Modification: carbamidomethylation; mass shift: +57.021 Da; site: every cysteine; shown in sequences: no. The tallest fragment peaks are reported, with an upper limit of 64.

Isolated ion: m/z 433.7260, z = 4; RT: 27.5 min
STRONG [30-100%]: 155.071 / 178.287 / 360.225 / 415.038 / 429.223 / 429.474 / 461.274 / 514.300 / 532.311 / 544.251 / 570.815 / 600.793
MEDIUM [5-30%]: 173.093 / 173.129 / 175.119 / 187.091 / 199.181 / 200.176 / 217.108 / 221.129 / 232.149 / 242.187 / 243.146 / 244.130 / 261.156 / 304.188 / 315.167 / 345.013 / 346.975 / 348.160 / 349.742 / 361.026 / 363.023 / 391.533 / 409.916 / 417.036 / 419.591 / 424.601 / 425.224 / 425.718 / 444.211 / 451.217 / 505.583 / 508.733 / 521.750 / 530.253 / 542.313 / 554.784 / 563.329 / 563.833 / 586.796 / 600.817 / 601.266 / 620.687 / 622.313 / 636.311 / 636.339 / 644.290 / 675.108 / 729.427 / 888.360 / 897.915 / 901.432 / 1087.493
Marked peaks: none
ID: no reliable match
Precursor neutral mass: 1730.875 Da

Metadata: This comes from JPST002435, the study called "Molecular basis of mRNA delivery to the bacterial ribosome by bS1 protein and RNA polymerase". Origin (species): Escherichia coli. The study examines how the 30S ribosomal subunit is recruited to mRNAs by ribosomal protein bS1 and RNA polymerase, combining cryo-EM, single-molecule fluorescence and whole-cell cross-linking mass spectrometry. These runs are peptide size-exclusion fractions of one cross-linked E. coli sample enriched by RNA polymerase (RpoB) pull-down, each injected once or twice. Sample details: fraction: peptide SEC fraction 10. enzyme=trypsin. Which instrument and fragmentation? Orbitrap Fusion Lumos and HCD.